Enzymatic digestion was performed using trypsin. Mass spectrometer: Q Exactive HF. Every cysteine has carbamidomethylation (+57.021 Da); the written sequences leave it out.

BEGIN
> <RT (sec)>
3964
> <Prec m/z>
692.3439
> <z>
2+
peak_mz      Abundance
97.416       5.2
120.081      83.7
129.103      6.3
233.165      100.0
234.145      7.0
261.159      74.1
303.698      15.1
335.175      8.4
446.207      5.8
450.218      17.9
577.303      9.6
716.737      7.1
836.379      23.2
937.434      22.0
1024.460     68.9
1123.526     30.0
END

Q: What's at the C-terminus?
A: Lysine [K].

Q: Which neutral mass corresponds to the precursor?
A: Neutral mass = 2 × (m/z − 1.00728) = 1382.673 Da.

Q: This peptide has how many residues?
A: Residues: 13.

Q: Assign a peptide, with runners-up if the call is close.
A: FLVSTGSDLEGMK - near certain, 99%

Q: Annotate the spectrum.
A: 335.175 is y3; 577.303 is y5; 836.379 is y8; 937.434 is y9; 1024.460 is y10; 1123.526 is y11; 261.159 is b2; 129.103 is y1-H2O; 446.207 is y4-H2O; 233.165 is a2; 120.081 is F immonium

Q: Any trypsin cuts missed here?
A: Missed cleavages: none.

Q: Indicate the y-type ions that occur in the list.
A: y3, y5, y8, y9, y10 and y11.

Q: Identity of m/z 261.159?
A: m/z 261.159 is due to b2, that is, the first 2 residues (FL), charge 1+.

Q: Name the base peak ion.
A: m/z 233.165 corresponds to a2, i.e. the first 2 residues (FL), charge 1+, minus CO.